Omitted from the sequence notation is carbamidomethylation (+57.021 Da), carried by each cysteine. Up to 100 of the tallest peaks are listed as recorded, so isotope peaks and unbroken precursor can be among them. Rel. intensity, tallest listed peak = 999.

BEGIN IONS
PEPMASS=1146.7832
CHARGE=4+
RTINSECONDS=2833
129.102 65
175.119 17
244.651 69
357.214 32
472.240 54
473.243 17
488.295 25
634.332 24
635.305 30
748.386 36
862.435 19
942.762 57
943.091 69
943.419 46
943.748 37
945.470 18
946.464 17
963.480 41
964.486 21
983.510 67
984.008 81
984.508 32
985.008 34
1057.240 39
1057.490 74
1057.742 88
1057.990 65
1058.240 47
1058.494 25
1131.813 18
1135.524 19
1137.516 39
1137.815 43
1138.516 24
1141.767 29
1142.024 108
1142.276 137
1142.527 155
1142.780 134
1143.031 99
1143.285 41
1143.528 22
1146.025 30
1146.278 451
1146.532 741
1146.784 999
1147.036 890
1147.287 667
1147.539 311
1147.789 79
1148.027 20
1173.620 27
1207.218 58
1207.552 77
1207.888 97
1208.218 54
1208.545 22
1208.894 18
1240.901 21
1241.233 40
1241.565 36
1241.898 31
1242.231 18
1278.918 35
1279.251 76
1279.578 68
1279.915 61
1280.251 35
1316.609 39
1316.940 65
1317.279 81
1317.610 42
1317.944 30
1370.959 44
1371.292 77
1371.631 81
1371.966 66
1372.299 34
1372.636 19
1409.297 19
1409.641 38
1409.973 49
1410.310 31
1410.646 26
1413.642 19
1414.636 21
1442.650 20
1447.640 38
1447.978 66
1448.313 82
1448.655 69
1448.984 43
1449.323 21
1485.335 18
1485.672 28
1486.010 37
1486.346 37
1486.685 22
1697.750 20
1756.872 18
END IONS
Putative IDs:
#1 KLDDYLNTPLPEEIDANTCGEDKGSRRKFLDGDELTLADC (prob. 0.90)
Error: -8.6 ppm | Protein's organism: Homo sapiens | Measured neutral mass: 4583.104 Da | Order not shown by the fragments: K1-D3, P9-L10, P11-D15, A16-K23, G24-C40
Peaks accounted for: y37(4+) (1057.74) | y37(4+) 13C (1057.99) | b4 (472.24) | y37(4+) 13C2 (1058.24) | b8 (963.48) | b23(2+) (1316.61) | b6 (748.39) | b3 (357.21) | b5 (635.31) | b10 (1173.62) | y37(4+) 13C3 (1058.49) | b8 13C (964.49) | b7 (862.44) | b8-18 (945.47) | b15 (1756.87) | b4 13C (473.24)

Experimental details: Material from Homo sapiens was analysed. The experiment used HCD for fragmentation.